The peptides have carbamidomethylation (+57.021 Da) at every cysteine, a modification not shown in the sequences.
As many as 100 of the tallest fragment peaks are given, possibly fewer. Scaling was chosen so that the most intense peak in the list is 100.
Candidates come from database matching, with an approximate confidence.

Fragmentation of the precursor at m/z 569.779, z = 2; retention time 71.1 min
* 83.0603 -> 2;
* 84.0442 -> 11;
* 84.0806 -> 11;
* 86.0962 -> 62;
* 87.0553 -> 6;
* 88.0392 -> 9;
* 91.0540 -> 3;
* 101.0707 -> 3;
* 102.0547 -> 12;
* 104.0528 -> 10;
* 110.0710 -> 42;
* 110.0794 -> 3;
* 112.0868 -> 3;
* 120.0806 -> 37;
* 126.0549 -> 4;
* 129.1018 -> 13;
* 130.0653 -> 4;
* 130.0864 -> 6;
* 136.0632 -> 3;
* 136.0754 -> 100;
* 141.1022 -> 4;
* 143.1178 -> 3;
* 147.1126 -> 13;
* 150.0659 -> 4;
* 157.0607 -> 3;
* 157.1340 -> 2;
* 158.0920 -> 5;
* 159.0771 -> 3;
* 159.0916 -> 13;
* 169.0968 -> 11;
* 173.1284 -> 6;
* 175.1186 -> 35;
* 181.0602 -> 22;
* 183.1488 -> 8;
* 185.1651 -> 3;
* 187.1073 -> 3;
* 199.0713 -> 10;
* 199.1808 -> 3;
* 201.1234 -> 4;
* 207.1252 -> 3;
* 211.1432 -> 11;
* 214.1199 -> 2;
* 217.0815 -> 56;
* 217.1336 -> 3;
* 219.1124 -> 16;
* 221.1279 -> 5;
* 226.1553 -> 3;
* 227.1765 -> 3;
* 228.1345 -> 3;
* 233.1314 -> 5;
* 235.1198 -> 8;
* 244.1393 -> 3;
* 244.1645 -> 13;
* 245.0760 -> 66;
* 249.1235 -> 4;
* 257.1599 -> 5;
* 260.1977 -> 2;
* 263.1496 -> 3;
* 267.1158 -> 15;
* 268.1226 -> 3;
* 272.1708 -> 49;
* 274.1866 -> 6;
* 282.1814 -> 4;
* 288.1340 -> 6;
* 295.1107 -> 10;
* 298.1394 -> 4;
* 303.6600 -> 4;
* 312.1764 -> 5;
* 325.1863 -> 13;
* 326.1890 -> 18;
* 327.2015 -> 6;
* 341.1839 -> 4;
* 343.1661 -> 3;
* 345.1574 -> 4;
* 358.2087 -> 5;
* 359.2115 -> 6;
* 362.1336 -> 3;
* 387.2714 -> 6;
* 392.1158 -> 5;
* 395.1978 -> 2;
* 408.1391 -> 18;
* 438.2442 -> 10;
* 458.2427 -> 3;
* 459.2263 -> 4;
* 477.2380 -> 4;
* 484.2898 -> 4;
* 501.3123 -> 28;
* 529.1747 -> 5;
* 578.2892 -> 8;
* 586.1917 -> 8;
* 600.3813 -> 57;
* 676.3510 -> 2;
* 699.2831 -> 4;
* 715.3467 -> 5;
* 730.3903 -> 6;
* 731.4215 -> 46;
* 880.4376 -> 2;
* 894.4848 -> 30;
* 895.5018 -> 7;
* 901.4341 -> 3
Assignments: immonium E-H2O (84.0442) | immonium L/I (86.0962) | immonium N (87.0553) | a1+ (88.0392) | immonium E (102.0547) | immonium M (104.0528) | immonium R-NH3 (112.0868) | immonium Y (136.0754) | y1-NH3+ (158.0920) | y1+ (175.1186) | int. VN (214.1199) | a2+ (217.0815) | int. NL (228.1345) | b2+ (245.0760) | y2-NH3+ (257.1599) | int. YM-CO (267.1158) | y2+ (274.1866) | int. YM (295.1107) | int. VNL (327.2015) | int. MVN (345.1574) | y3+ (387.2714) | b3+ (408.1391) | int. MVNL (458.2427) | y4-NH3+ (484.2898) | y4+ (501.3123) | y5+ (600.3813) | y6+ (731.4215) | y7+ (894.4848)
Best hit: DEYMVNLVR
P(correct): 0.99
Other possibilities: none
Modified residues: none | Elemental formula: C49H79N13O16S | Calculated monoisotopic mass: 1137.5488 Da | Intensity explained: 54% | Backbone bonds with an ion: 7 of 8 | Precursor neutral mass: 1137.543 Da

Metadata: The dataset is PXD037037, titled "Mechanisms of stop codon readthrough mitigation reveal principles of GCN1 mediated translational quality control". The study's record names Caenorhabditis elegans and Homo sapiens. Enzymatic digestion was performed using trypsin. Note that the data were acquired on Q Exactive HF with HCD fragmentation.